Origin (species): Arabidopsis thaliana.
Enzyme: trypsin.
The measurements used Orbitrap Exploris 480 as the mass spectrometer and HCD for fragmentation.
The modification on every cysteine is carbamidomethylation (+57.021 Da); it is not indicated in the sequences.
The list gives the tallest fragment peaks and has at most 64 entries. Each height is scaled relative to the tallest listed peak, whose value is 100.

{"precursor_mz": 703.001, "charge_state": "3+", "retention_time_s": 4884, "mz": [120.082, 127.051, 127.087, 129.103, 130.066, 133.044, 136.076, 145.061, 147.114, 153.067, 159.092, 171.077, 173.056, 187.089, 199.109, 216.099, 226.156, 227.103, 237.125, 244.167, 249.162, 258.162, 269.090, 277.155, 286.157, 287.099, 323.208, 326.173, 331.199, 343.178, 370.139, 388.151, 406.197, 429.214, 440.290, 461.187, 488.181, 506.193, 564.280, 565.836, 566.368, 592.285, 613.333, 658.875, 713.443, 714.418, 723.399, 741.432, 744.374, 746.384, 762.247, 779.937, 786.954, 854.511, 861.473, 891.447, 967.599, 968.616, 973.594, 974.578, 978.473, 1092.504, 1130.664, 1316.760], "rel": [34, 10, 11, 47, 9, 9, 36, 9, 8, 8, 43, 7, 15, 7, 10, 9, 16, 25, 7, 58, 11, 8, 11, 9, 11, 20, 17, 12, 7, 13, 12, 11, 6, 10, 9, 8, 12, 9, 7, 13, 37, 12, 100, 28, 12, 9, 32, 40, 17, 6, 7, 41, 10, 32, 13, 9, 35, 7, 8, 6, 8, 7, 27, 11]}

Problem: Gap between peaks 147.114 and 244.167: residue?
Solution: Here the gap is 97.053, a match for proline (P) with its residue mass of 97.053.

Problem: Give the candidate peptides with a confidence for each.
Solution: VWGVMGAQWNSFSGCPVPK
Conf.: 99%

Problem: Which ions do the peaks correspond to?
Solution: 120.082 (F immonium); 129.103 (y1-H2O); 133.044 (C(cam) immonium); 147.114 (y1); 159.092 (W immonium); 226.156 (y2-H2O); 244.167 (y2); 258.162 (a2); 286.157 (b2); 343.178 (b3); 440.290 (y4); 744.374 (y7); 891.447 (y8); 978.473 (y9)

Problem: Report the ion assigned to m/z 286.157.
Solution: The annotation at m/z 286.157 is b2, which stands for the first 2 residues (VW), charge 1+.

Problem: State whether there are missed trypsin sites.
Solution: No missed sites.

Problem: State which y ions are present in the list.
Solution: y1, y2, y4, y7, y8 and y9.

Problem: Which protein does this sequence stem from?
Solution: Cellulose synthase (AT9943_LOCUS21233, A0A7G2FHE6), residues 241 to 259 (shared; other genes: 2).